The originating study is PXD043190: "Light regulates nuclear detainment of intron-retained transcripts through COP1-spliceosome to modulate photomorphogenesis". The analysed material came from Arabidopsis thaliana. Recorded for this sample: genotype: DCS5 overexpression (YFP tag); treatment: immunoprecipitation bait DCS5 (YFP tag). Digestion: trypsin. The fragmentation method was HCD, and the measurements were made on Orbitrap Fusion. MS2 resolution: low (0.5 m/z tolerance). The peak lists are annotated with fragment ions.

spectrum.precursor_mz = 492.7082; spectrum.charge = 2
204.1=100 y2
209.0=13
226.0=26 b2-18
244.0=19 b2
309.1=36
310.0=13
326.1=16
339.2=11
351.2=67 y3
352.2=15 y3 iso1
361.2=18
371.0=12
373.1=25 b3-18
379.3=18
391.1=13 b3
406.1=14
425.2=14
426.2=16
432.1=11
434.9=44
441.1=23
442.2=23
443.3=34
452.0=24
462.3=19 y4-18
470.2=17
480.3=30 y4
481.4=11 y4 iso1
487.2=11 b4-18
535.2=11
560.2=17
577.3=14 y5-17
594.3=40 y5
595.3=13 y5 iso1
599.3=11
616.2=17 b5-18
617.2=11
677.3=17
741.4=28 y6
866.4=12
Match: ENM[+15.9949]NEFGK [high]
Chemical formula: C40H61N11O16S
Calculated monoisotopic mass: 983.4018 Da
Precursor mass error: +0.0 ppm
Matched intensity: 51%
Cleavages seen: 5 of 7
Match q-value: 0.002
Precursor neutral mass: 983.402 Da
Cleavage: one end was not made by the enzyme
Residues the ladder does not order: E1-N2, G7-K8